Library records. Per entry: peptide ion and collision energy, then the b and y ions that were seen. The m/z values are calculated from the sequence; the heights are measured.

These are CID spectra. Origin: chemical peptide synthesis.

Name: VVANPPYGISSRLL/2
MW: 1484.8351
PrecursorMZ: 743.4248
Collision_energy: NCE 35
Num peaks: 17
270.181 1 b3
384.224 10 b4
481.277 2 b5
488.319 2 y4
503.290 3 y9^2+
551.816 100 y10^2+
575.351 9 y5
608.838 18 y11^2+
644.356 16 y12^2+
688.435 3 y6
693.891 1 y13^2+
908.520 2 y8
911.499 3 b9
1005.573 15 y9
1102.625 55 y10
1216.668 4 y11
1287.706 5 y12

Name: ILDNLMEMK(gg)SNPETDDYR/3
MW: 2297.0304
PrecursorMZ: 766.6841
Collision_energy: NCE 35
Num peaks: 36
227.175 5 b2
338.182 41 y2
342.202 5 b3
448.193 58 y7^2+
453.209 6 y3
456.245 11 b4
505.215 9 y8^2+
548.731 5 y9^2+
568.236 10 y4
569.329 21 b5
601.799 3 b9^2+
645.315 5 b10^2+
669.284 37 y5
700.370 14 b6
702.336 11 b11^2+
735.320 28 y11^2+
750.863 4 b12^2+
798.326 10 y6
799.841 17 y12^2+
815.384 3 b13^2+
829.412 11 b7
865.908 58 b14^2+
895.379 100 y7
921.904 11 y14^2+
960.453 8 b8
978.925 17 y15^2+
980.935 25 b16^2+
1009.422 10 y8
1036.438 80 y16^2+
1062.467 2 b17^2+
1092.980 7 y17^2+
1096.454 12 y9
1202.591 7 b9
1289.623 5 b10
1338.592 1 y10
1403.666 9 b11

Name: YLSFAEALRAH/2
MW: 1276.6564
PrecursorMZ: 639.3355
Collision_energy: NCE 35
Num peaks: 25
227.114 8 y2
277.155 16 b2
284.172 5 y5^2+
348.693 1 y6^2+
364.187 10 b3
383.215 28 y3
384.212 11 y7^2+
457.746 11 y8^2+
496.299 31 y4
501.262 100 y9^2+
511.255 5 b4
526.282 10 b9^2+
557.804 16 y10^2+
561.801 6 b10^2+
567.336 49 y5
582.292 11 b5
696.379 60 y6
711.335 4 b6
767.416 58 y7
782.372 9 b7
895.456 6 b8
914.484 22 y8
1001.516 58 y9
1051.557 24 b9
1122.594 44 b10

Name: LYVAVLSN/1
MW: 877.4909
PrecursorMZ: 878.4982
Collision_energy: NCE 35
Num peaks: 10
333.177 2 y3
376.223 3 b3
432.245 4 y4
447.260 14 b4
503.282 8 y5
546.329 51 b5
602.351 10 y6
659.413 100 b6
746.445 58 b7
765.414 1 y7

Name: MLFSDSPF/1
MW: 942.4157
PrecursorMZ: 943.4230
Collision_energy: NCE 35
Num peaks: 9
350.171 6 y3
392.200 4 b3
479.232 8 b4
552.230 5 y5
594.259 11 b5
681.291 100 b6
699.298 26 y6
778.344 5 b7
812.383 30 y7

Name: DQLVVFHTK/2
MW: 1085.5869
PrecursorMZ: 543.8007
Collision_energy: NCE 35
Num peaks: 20
244.093 66 b2
248.160 8 y2
266.648 10 y4^2+
316.182 2 y5^2+
357.177 57 b3
365.716 1 y6^2+
385.219 13 y3
420.224 2 b7^2+
422.258 9 y7^2+
456.245 35 b4
470.748 4 b8^2+
486.287 17 y8^2+
532.288 52 y4
555.314 6 b5
631.356 100 y5
702.382 6 b6
730.425 94 y6
839.441 12 b7
843.509 69 y7
940.489 8 b8

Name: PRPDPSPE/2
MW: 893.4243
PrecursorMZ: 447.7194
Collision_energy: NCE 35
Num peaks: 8
245.113 93 y2
254.161 2 b2
374.193 9 b7^2+
429.198 17 y4
466.241 20 b4
563.294 2 b5
641.278 2 y6
650.326 100 b6

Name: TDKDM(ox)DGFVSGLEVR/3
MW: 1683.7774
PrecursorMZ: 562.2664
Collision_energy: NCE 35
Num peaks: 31
175.119 1 y1
217.082 1 b2
258.661 1 y4^2+
274.187 8 y2
330.687 14 y6^2+
345.177 3 b3
380.222 20 y7^2+
390.147 2 b7^2+
403.230 16 y3
453.756 3 y8^2+
463.682 26 b8^2+
482.267 2 y9^2+
513.216 85 b9^2+
516.314 19 y4
539.780 3 y10^2+
556.732 8 b10^2+
573.336 48 y5
585.243 8 b11^2+
607.239 1 b5
641.785 8 b12^2+
660.367 100 y6
706.306 9 b13^2+
722.266 3 b6
734.859 3 y13^2+
755.840 4 b14^2+
759.436 19 y7
779.288 3 b7
792.372 1 y14^2+
906.504 1 y8
926.356 22 b8
1025.424 7 b9

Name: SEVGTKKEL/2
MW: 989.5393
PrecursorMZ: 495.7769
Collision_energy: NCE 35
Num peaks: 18
217.082 35 b2
261.145 1 y2
309.695 1 y5^2+
316.150 5 b3
338.205 5 y6^2+
373.172 2 b4
387.740 100 y7^2+
389.239 8 y3
430.230 17 b8^2+
452.261 5 y8^2+
474.219 5 b5
517.334 5 y4
602.314 1 b6
618.382 5 y5
675.404 39 y6
730.409 10 b7
774.472 27 y7
859.452 1 b8